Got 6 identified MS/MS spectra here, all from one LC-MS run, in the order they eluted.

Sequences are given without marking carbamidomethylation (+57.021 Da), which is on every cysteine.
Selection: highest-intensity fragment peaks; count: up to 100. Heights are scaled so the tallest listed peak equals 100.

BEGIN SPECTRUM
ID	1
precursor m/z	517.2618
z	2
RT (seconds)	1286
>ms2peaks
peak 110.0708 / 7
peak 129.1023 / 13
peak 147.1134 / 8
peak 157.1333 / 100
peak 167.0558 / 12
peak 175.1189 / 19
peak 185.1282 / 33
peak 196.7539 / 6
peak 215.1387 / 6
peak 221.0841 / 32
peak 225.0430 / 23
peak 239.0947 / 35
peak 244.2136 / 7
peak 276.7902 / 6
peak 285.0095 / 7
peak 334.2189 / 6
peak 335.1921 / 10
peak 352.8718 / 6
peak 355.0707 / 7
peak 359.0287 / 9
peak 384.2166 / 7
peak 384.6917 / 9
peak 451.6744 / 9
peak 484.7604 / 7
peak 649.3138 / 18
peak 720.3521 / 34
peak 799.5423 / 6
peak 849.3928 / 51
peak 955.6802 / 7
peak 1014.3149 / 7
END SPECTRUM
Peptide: ALEAENASTK (confidence 99%)
Molecular formula: C42H72N12O18 | Precursor error: +0.3 ppm | Intensity explained: 53% | Protein's organism: Entamoeba histolytica
What each peak is: y1 at 147.1134, y3 at 335.1921, y6 at 649.3138, y7 at 720.3521, y8 at 849.3928, b2 at 185.1282, y1-H2O at 129.1023, a2 at 157.1333

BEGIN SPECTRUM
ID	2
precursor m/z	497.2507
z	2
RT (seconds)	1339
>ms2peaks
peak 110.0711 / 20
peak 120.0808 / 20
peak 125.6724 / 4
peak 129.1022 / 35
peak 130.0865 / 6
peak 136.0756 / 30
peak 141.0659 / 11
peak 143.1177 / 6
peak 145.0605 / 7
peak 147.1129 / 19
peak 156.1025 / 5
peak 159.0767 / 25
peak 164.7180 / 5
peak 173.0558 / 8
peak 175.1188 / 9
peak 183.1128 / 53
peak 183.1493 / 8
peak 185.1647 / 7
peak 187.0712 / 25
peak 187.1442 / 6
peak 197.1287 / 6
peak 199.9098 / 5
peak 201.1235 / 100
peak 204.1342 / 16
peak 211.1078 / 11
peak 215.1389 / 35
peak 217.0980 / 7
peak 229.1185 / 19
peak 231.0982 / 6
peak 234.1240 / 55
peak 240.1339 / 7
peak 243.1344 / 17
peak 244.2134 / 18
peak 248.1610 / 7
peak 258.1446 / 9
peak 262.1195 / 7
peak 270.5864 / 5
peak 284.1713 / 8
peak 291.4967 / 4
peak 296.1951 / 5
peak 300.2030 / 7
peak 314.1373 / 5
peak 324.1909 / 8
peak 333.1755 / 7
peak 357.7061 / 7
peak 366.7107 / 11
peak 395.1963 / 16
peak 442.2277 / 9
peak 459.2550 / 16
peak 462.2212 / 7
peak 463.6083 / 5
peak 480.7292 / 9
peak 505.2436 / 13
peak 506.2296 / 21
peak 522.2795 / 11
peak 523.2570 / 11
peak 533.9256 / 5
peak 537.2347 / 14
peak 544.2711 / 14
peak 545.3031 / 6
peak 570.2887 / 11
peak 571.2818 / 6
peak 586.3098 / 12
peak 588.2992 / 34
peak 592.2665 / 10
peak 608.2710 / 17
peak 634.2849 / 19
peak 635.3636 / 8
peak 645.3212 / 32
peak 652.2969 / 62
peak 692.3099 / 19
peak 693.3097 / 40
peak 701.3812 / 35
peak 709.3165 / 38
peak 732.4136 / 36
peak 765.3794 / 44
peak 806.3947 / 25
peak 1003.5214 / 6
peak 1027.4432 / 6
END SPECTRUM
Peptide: EVIEQM[Oxidation]TK (confidence 99%)
Molecular formula: C41H72N10O16S | Precursor error: +2.0 ppm | Intensity explained: 36% | Protein's organism: Entamoeba histolytica
What each peak is: y1 at 147.1129, y2 at 248.1610, y3 at 395.1963, y4 at 523.2570, y5 at 652.2969, y6 at 765.3794, b2 at 229.1185, y1-H2O at 129.1022, y1-NH3 at 130.0865, y4-CH4SO at 459.2550, y4-H2O at 505.2436, y4-NH3 at 506.2296, y5-CH4SO at 588.2992, y5-H2O at 634.2849, y6-CH4SO at 701.3812, b2-H2O at 211.1078, b3-H2O at 324.1909, a2 at 201.1235

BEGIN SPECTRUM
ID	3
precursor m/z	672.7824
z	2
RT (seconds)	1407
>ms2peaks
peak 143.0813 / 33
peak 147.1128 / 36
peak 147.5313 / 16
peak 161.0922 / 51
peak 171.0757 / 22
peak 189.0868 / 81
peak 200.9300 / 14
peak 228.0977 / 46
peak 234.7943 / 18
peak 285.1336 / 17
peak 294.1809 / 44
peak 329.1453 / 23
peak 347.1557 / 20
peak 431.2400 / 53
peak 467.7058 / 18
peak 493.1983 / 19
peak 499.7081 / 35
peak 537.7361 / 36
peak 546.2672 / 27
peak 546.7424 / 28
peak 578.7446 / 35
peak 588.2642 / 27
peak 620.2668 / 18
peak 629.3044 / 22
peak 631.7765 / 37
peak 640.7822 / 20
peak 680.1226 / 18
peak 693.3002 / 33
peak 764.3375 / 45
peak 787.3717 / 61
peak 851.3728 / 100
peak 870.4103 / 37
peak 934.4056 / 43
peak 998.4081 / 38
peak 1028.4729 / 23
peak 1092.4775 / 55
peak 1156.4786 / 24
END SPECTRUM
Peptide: STGTM[Oxidation]SAM[Oxidation]DHFK (confidence 99%)
Molecular formula: C54H85N15O21S2 | Precursor error: +1.2 ppm | Intensity explained: 80%
What each peak is: y1 at 147.1128, y2 at 294.1809, y3 at 431.2400, y4 at 546.2672, y5 at 693.3002, y6 at 764.3375, y7 at 851.3728, y8 at 998.4081, y8++ at 499.7081, y10 at 1156.4786, y10++ at 578.7446, b2 at 189.0868, b4 at 347.1557, y5-CH4SO at 629.3044, y7-CH4SO at 787.3717, y8-CH4SO at 934.4056, y8-CH4SO++ at 467.7058, y10-CH4SO at 1092.4775, y10-CH4SO++ at 546.7424, y11-H2O++ at 620.2668, b2-H2O at 171.0757, b3-H2O at 228.0977, b4-H2O at 329.1453, b7-CH4SO at 588.2642, a2 at 161.0922, prec-CH4SO++ at 640.7822, int(HF) at 285.1336

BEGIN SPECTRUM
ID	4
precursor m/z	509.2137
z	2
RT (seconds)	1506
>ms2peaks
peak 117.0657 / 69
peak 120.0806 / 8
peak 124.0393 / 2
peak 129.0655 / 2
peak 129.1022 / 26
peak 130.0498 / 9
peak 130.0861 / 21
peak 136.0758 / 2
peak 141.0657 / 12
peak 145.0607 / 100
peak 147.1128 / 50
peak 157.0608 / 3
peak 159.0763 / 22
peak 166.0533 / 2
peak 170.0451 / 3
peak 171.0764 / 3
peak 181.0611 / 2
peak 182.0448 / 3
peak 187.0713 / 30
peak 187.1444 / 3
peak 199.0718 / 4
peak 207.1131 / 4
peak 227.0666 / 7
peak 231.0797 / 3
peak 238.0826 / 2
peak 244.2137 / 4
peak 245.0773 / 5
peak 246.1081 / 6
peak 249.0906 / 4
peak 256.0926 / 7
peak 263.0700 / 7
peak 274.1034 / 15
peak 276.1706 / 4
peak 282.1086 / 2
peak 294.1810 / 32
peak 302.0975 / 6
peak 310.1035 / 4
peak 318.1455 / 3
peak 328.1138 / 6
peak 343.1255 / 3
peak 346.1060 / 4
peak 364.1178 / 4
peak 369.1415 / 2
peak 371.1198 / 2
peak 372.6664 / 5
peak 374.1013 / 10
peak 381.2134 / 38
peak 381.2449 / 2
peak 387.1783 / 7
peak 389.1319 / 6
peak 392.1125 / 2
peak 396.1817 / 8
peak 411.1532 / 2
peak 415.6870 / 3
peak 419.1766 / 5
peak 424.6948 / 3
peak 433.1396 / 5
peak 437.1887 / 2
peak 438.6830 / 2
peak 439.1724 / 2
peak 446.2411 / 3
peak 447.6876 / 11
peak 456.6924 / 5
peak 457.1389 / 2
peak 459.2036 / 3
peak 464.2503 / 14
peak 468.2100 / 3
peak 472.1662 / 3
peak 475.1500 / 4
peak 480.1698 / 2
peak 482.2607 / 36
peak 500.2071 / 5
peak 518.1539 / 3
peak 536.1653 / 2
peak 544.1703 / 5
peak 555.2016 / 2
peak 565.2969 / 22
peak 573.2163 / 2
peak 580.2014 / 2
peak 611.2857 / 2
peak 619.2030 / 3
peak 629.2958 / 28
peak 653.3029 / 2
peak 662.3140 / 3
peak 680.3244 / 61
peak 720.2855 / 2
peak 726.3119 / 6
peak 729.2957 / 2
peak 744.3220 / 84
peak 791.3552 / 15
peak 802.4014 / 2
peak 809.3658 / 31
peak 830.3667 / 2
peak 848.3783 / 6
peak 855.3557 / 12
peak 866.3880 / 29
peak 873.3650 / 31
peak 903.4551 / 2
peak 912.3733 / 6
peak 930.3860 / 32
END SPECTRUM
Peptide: SGEDM[Oxidation]TSFK (confidence 99%)
Molecular formula: C41H64N10O18S | Precursor error: +0.8 ppm | Intensity explained: 83%
What each peak is: y1 at 147.1128, y2 at 294.1810, y3 at 381.2134, y4 at 482.2607, y5 at 629.2958, y6 at 744.3220, y6++ at 372.6664, y7 at 873.3650, y7++ at 437.1887, y8 at 930.3860, b2 at 145.0607, b3 at 274.1034, b4 at 389.1319, b5 at 536.1653, y1-H2O at 129.1022, y1-NH3 at 130.0861, y2-H2O at 276.1706, y4-H2O at 464.2503, y5-CH4SO at 565.2969, y5-H2O at 611.2857, y6-CH4SO at 680.3244, y6-H2O at 726.3119, y7-CH4SO at 809.3658, y7-H2O at 855.3557, y8-CH4SO at 866.3880, y8-H2O at 912.3733, y8-H2O++ at 456.6924, b3-H2O at 256.0926, b4-H2O at 371.1198, b5-CH4SO at 472.1662, b5-H2O at 518.1539, b6-CH4SO at 573.2163, b6-H2O at 619.2030, a2 at 117.0657, a3 at 246.1081, prec-H2O++ at 500.2071, int(GE-CO) at 159.0763, int(GE) at 187.0713, int(ED-H2O) at 227.0666, int(M[Oxidation]T-H2O) at 231.0797, int(ED) at 245.0773, int(M[Oxidation]T) at 249.0906, int(DM[Oxidation]) at 263.0700, int(GED) at 302.0975, int(DM[Oxidation]T-H2O) at 346.1060, int(DM[Oxidation]T) at 364.1178, int(EDM[Oxidation]-H2O) at 374.1013, int(EDM[Oxidation]) at 392.1125, immonium F at 120.0806

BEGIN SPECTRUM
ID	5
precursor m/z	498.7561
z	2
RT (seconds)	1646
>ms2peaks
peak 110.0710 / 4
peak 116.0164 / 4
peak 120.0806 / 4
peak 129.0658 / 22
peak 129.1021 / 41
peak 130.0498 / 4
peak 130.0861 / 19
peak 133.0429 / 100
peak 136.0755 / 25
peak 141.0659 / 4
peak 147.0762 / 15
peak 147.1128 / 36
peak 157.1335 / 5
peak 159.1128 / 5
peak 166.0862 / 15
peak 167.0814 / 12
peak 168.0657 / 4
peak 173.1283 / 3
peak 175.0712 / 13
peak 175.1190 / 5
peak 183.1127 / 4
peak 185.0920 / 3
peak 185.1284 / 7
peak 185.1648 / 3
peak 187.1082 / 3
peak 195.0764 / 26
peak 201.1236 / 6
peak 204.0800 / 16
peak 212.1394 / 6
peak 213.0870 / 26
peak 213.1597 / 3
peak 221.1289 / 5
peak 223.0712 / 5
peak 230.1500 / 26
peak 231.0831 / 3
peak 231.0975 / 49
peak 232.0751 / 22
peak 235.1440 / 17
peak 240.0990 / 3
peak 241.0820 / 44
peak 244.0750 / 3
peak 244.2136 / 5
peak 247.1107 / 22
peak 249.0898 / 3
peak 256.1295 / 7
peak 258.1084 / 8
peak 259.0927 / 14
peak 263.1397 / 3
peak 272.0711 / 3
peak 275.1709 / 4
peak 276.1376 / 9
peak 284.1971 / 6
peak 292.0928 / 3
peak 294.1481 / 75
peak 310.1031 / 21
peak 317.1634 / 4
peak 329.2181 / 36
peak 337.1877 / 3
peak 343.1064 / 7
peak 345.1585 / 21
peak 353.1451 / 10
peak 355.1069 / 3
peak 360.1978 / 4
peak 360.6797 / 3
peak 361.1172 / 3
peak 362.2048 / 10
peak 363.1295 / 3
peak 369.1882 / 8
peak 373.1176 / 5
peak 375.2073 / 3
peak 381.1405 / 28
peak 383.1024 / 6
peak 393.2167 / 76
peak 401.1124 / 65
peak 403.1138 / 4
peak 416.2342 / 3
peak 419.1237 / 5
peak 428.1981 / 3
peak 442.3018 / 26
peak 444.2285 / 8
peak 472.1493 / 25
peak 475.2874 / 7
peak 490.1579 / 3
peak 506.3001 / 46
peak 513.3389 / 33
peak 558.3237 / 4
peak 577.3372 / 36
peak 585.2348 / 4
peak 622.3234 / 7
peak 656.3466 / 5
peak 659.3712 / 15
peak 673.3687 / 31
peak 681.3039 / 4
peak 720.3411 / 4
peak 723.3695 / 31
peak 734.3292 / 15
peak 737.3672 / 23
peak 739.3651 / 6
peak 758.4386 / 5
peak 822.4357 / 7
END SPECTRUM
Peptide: SSVTM[Oxidation]LSQK (confidence 90%)
Molecular formula: C40H73N11O16S | Precursor error: +1.9 ppm | Intensity explained: 15% | Protein's organism: Entamoeba histolytica
What each peak is: y1 at 147.1128, y2 at 275.1709, y3 at 362.2048, y4 at 475.2874, y5 at 622.3234, y6 at 723.3695, y7 at 822.4357, b2 at 175.0712, y1-H2O at 129.1021, y1-NH3 at 130.0861, y5-CH4SO at 558.3237, y6-CH4SO at 659.3712, y7-CH4SO at 758.4386, b3-H2O at 256.1295, a2 at 147.0762
Probably mixed in: EECAIVM[Oxidation]K (2+), giving b2 at 259.0927, y2 at 294.1481, y3 at 393.2167, b3 at 419.1237, b4 at 490.1579, y4 at 506.3001, y5 at 577.3372, y6 at 737.3672

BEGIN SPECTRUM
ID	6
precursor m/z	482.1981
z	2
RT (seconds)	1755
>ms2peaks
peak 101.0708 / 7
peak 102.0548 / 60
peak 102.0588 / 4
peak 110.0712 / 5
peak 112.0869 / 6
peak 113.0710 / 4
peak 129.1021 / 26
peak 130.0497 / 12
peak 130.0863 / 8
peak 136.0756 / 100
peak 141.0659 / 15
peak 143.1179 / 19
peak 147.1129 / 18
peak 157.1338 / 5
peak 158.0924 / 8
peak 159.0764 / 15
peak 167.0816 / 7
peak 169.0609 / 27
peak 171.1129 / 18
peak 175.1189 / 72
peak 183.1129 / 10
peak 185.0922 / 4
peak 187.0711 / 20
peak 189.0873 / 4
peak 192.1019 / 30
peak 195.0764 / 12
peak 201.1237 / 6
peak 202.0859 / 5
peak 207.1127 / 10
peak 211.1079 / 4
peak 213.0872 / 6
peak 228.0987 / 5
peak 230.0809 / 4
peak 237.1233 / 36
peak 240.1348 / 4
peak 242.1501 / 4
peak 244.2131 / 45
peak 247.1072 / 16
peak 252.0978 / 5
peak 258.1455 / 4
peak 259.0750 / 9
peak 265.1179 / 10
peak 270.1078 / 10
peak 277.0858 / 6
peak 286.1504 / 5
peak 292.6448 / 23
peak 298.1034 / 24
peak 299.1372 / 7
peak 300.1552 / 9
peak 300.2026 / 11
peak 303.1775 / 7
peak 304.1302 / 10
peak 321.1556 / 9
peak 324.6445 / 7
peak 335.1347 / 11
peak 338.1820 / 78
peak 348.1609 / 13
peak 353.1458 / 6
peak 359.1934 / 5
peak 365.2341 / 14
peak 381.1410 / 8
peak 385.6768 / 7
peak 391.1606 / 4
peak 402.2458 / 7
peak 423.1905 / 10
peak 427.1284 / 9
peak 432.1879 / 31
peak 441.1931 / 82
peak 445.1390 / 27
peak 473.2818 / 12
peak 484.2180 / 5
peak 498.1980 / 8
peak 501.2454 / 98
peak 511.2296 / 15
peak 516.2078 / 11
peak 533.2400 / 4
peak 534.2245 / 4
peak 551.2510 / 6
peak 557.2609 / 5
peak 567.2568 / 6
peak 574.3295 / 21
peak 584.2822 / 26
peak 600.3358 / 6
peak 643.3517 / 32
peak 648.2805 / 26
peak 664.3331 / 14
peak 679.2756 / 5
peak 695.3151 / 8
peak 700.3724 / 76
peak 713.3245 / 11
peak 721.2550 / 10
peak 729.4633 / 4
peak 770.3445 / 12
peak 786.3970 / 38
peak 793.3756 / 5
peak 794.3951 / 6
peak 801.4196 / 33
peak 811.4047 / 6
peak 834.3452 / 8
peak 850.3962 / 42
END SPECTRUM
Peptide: EGEM[Oxidation]YYR (confidence 99%)
Molecular formula: C41H58N10O15S | Precursor error: +1.3 ppm | Intensity explained: 39% | Protein's organism: Entamoeba histolytica
What each peak is: y1 at 175.1189, y2 at 338.1820, y3 at 501.2454, y4 at 648.2805, y4++ at 324.6445, y6 at 834.3452, b2 at 187.0711, y1-NH3 at 158.0924, y2-NH3 at 321.1556, y3-NH3 at 484.2180, y4-CH4SO at 584.2822, y4-CH4SO++ at 292.6448, y5-CH4SO at 713.3245, y6-CH4SO at 770.3445, b2-H2O at 169.0609, b3-H2O at 298.1034, b4-H2O at 445.1390, a1 at 102.0548, a2 at 159.0764, immonium R-NH3 at 112.0869, immonium Y at 136.0756
Probably mixed in: IGELQM[Oxidation]EK (2+), giving y1 at 147.1129, b2 at 171.1129, b3 at 300.1552, y3 at 423.1905, y4 at 551.2510, y5 at 664.3331, y6 at 793.3756, y7 at 850.3962

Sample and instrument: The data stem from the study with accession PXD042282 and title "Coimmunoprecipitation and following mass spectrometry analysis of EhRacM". The sample comes from Entamoeba histolytica HM-1:IMSS. The sample: strain: HM-1:IMSS; material: trophozoites; genotype: HA-EhRacM overexpression; treatment: DSP crosslinking; medium: BIS medium; extract: anti-HA co-immunoprecipitation eluate. Proteins were digested with trypsin. Which instrument? Orbitrap Fusion Lumos.